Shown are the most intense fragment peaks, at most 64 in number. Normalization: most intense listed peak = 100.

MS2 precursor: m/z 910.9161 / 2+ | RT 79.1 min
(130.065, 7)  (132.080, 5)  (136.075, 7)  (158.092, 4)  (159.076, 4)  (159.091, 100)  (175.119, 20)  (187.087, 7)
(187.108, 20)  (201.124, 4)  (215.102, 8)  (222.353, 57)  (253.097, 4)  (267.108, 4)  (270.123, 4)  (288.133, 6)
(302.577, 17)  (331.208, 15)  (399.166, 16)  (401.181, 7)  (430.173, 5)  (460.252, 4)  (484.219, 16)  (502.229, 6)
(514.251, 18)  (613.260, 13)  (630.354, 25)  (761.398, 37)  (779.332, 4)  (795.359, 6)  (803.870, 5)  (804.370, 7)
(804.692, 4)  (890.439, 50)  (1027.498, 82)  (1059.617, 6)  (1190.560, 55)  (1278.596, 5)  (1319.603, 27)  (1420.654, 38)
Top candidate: DVWTEYHEMGLEGVR
P(correct): 0.99
Mods: none
Error: -1.3 ppm
Bonds covered: 11 of 14
Protein match: phospholipid:diacylglycerol acyltransferase (KK1_018249, A0A151T9D0)
Organism: Cajanus cajan
Assigned peaks: [(136.075, "Imm-Y"), (158.092, "y(1)-NH3+"), (159.091, "Imm-W"), (175.119, "y(1)+"), (187.108, "a(2)+"), (215.102, "b(2)+"), (267.108, "int. HE"), (270.123, "int. WT-H2O"), (288.133, "int. WT"), (331.208, "y(3)+"), (401.181, "b(3)+"), (430.173, "int. EYH"), (460.252, "y(4)+"), (484.219, "b(4)-H2O+"), (502.229, "b(4)+"), (514.251, "y(9)++"), (613.260, "b(5)-H2O+"), (630.354, "y(6)+"), (761.398, "y(7)+"), (795.359, "y(13)-NH3++"), (803.870, "y(13)++"), (804.370, "y(13)++ 13C"), (890.439, "y(8)+"), (1027.498, "y(9)+"), (1190.560, "y(10)+"), (1319.603, "y(11)+"), (1420.654, "y(12)+")]

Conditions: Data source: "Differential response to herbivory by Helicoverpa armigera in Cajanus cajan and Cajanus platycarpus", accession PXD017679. Species sampled: Cajanus cajan. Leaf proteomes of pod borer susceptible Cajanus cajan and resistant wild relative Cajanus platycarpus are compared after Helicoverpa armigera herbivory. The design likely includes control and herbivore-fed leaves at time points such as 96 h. Protease used: trypsin. Which instrument? Q Exactive HF.